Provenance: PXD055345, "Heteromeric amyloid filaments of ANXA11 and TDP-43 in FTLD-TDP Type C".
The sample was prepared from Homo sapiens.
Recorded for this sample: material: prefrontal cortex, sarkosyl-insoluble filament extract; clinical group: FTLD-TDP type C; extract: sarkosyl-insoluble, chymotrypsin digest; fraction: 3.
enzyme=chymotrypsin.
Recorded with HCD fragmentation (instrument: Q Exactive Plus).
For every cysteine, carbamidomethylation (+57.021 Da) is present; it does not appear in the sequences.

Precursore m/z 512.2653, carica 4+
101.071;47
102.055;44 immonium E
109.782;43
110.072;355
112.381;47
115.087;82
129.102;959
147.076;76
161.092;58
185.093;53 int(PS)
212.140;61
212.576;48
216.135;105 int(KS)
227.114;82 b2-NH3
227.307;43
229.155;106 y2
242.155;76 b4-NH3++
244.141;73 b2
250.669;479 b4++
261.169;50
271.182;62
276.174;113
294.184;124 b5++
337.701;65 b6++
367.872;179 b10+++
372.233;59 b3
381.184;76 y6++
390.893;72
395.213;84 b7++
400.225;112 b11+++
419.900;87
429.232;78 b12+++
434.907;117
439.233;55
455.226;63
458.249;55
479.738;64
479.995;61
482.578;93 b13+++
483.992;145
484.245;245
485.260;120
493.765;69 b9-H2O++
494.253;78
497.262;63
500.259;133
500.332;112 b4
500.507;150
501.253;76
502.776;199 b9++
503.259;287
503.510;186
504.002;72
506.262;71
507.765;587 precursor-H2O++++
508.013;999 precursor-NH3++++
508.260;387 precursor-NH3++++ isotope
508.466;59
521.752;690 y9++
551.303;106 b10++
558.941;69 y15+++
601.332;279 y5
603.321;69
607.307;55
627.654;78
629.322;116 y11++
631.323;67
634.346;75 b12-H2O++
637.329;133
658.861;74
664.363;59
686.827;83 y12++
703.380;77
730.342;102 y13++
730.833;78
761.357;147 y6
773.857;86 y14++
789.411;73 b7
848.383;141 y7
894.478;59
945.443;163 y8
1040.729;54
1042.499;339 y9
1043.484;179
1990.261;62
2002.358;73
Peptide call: SRKKSSDSKPPSCSERPL [very high, 99%]
Calculated monoisotopic mass: 2045.0324 Da
Share of listed intensity explained: 55%
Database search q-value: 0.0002
Taxon: Homo sapiens
Precursor neutral mass: 2045.032 Da